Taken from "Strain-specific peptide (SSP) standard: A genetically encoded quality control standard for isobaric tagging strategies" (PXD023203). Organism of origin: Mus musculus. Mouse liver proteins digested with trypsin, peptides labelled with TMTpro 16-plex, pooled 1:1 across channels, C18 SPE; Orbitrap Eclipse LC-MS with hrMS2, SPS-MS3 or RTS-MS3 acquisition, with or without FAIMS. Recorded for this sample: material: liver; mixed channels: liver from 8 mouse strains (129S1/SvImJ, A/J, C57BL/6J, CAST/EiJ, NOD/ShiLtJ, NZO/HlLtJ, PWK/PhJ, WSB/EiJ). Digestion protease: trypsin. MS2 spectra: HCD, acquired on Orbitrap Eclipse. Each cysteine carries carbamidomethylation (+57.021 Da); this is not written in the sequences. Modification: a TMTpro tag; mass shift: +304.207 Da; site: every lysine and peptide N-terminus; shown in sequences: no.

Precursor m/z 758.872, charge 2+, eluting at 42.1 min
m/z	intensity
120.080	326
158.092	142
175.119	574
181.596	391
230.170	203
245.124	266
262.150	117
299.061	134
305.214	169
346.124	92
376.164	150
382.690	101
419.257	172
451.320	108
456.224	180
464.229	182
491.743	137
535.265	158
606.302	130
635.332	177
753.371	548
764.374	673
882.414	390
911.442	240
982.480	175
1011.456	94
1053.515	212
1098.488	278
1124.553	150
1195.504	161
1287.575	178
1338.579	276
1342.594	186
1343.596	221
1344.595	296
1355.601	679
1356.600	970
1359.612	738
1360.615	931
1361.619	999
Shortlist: {"NSEEFAAAMSR": "99%"}
Modified residues: only the fixed ones; Formula: C57[13C]7H102N16[15N]2O22S; From protein: Apolipoprotein B-100 (Apob, E9Q414); Residues the ladder does not order: none
Fragment matches:
120.080	326	imm(F)
158.092	142	y1-NH3
175.119	574	y1
181.596	391	unassigned
230.170	203	unassigned
245.124	266	y2-NH3
262.150	117	y2
299.061	134	unassigned
305.214	169	cleaved tag
346.124	92	SEE internal
376.164	150	y3-NH3
382.690	101	unassigned
419.257	172	b1
451.320	108	unassigned
456.224	180	unassigned
464.229	182	y4
491.743	137	unassigned
535.265	158	y5
606.302	130	y6
635.332	177	b3
753.371	548	y7
764.374	673	b4
882.414	390	y8
911.442	240	b5
982.480	175	b6
1011.456	94	y9
1053.515	212	b7
1098.488	278	y10
1124.553	150	b8
1195.504	161	unassigned
1287.575	178	unassigned
1338.579	276	unassigned
1342.594	186	unassigned
1343.596	221	unassigned
1344.595	296	unassigned
1355.601	679	unassigned
1356.600	970	unassigned
1359.612	738	unassigned
1360.615	931	unassigned
1361.619	999	unassigned